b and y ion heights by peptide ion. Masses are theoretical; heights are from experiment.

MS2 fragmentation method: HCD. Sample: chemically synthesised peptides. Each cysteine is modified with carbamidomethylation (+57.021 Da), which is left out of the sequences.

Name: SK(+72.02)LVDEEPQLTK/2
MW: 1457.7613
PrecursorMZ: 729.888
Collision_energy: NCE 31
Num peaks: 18
147.113 46 y1
248.160 5 y2
288.155 49 b2
361.245 5 y3
372.692 1 b6²⁺
401.239 34 b3
586.356 32 y5
606.311 1 b10²⁺
615.335 100 b5
715.398 4 y6
744.377 3 b6
844.441 10 y7
873.420 4 b7
959.468 20 y8
970.473 13 b8
1058.536 40 y9
1171.620 12 y10
1211.615 3 b10

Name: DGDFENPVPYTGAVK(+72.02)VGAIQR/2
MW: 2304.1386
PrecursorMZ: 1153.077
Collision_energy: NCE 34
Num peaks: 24
173.056 2 b2
175.119 5 y1
288.083 11 b3
303.178 2 y2
416.262 3 y3
435.151 3 b4
487.299 1 y4
544.320 12 y5
564.194 7 b5
643.389 5 y6
678.237 5 b6
716.401 3 y13²⁺
775.289 5 b7
843.505 7 y7
874.358 3 b8
942.573 5 y8
1013.610 2 y9
1070.632 10 y10
1171.679 10 y11
1334.743 4 y12
1431.795 100 y13
1530.864 3 y14
1627.917 19 y15
1741.960 2 y16

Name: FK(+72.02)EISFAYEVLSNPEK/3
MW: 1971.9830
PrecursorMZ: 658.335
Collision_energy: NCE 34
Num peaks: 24
147.113 16 y1
187.108 2 y3²⁺
244.129 10 y4²⁺
276.155 6 y2
348.192 21 b2
373.208 100 y3
448.232 6 b7²⁺
477.234 30 b3
487.251 24 y4
574.283 67 y5
575.293 19 y10²⁺
590.318 11 b4
594.285 3 b9²⁺
677.350 10 b5
687.367 76 y6
700.361 44 b11²⁺
786.436 59 y7
824.419 14 b6
895.456 31 b7
915.478 34 y8
1058.519 6 b8
1078.542 16 y9
1149.579 4 y10
1187.562 3 b9

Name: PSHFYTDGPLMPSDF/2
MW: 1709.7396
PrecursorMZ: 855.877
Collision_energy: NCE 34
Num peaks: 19
166.086 16 y1
185.092 35 b2
281.113 18 y2
322.151 12 b3
368.145 16 y3
453.193 3 b8²⁺
465.198 100 y4
469.219 18 b4
501.719 12 b9²⁺
558.261 2 b10²⁺
596.238 10 y5
632.283 15 b5
733.330 6 b6
807.351 4 y14²⁺
848.357 21 b7
905.379 31 b8
1002.432 6 b9
1115.516 49 b10
1246.556 34 b11

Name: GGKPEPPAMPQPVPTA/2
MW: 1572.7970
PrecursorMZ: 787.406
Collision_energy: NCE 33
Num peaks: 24
191.103 17 y2
243.145 2 b3
288.155 100 y3
340.198 4 b4
367.695 1 b8²⁺
387.224 1 y4
433.215 1 b9²⁺
469.241 7 b5
481.742 1 b10²⁺
484.277 5 y5
545.771 4 b11²⁺
566.293 3 b6
594.298 4 b12²⁺
612.335 1 y6
643.832 1 b13²⁺
709.388 3 y7
734.383 7 b8
840.428 2 y8
865.424 33 b9
962.476 5 b10
1090.535 21 b11
1105.571 4 y11
1187.588 2 b12
1286.656 34 b13

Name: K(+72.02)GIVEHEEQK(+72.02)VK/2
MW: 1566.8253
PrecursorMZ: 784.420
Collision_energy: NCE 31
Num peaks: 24
147.113 91 y1
246.181 31 y2
258.145 66 b2
371.229 100 b3
470.297 19 b4
485.254 27 y7²⁺
561.775 4 b9²⁺
574.356 17 y4
599.309 14 y9²⁺
599.340 17 b5
661.833 38 b10²⁺
684.362 17 y11²⁺
703.398 32 y5
736.399 25 b6
832.441 34 y6
865.441 12 b7
969.500 69 y7
994.484 18 b8
1098.543 44 y8
1122.543 26 b9
1197.611 32 y9
1310.695 7 y10
1322.659 16 b10
1421.727 15 b11

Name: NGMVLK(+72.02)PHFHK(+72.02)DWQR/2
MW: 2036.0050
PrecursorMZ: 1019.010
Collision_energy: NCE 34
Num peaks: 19
172.072 13 b2
175.119 22 y1
303.112 52 b3
402.181 31 b4
489.257 39 y3
515.265 8 b5
604.284 9 y4
613.297 5 y8²⁺
661.823 17 y9²⁺
715.381 4 b6
761.881 6 y10²⁺
804.400 7 y5
941.459 22 y6
1088.527 17 y7
1225.586 8 y8
1322.639 100 y9
1522.755 11 y10
1635.839 11 y11
1734.907 5 y12

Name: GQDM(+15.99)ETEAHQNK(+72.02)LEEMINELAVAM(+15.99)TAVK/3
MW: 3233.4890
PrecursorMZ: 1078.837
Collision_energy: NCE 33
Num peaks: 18
147.113 40 y1
186.087 16 b2
246.181 11 y2
301.114 20 b3
317.218 21 y3
418.266 23 y4
565.301 27 y5
636.339 77 y6
729.302 28 b12²⁺
735.407 50 y7
806.444 100 y8
850.365 18 b14²⁺
914.886 26 b15²⁺
919.528 56 y9
1015.379 15 b9
1048.571 32 y10
1162.614 75 y11
1275.698 43 y12

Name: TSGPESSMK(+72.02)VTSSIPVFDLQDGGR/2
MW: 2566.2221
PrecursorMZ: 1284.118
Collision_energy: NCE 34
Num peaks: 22
175.119 13 y1
232.140 2 y2
289.162 50 y3
343.161 2 b4
404.189 7 y4
472.204 3 b5
532.247 4 y5
559.236 3 b6
645.331 40 y6
646.268 3 b7
760.358 8 y7
777.308 3 b8
907.427 12 y8
977.424 6 b9
1076.493 5 b10
1103.548 100 y10
1216.632 10 y11
1303.664 14 y12
1390.696 14 y13
1491.744 33 y14
1590.812 14 y15
1790.928 6 y16

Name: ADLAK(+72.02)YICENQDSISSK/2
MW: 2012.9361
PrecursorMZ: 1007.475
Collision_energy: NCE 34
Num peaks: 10
147.113 22 y1
187.071 9 b2
234.145 30 y2
300.155 100 b3
321.177 79 y3
371.193 45 b4
434.261 30 y4
571.309 42 b5
734.372 19 b6
847.456 5 b7

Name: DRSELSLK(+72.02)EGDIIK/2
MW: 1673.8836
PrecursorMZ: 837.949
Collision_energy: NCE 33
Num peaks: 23
147.113 43 y1
260.197 36 y2
272.135 3 b2
373.281 13 y3
488.210 10 b4
488.308 3 y4
501.267 7 b8²⁺
545.329 10 y5
565.788 5 b9²⁺
601.294 10 b5
651.812 6 b11²⁺
674.372 3 y6
688.326 7 b6
780.436 11 y13²⁺
801.410 21 b7
874.488 7 y7
1001.526 21 b8
1074.604 6 y9
1130.569 8 b9
1187.590 19 b10
1302.617 100 b11
1415.701 25 b12
1528.785 14 b13